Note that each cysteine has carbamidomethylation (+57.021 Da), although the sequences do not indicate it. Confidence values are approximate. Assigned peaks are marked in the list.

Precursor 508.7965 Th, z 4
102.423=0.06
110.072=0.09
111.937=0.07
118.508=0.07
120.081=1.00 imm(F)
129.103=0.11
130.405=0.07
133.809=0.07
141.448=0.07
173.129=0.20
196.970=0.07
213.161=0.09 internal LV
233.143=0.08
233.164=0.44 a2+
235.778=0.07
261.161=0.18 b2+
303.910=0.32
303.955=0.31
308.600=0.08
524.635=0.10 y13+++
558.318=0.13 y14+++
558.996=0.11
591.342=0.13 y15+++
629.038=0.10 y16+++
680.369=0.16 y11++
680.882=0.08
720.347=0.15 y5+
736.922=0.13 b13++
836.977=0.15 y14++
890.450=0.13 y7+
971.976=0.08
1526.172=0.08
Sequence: FLVTVIKDLLGLCEQKR (very strong)
Modifications: only the fixed ones
Monoisotopic mass: 2031.1551 Da
Precursor mass error: +0.9 ppm
Cleavages seen: 8 of 16
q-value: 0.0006
From protein: Exportin-1 (Xpo1, Q6P5F9)
Organism: Mus musculus
Observed mass: 2031.157 Da

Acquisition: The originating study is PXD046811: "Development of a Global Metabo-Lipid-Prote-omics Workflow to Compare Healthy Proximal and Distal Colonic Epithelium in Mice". Source species: Mus musculus. Sample conditions: genotype: wild type; health: healthy. The proteins were cleaved with trypsin. How were the spectra acquired? On Q Exactive HF-X, using HCD.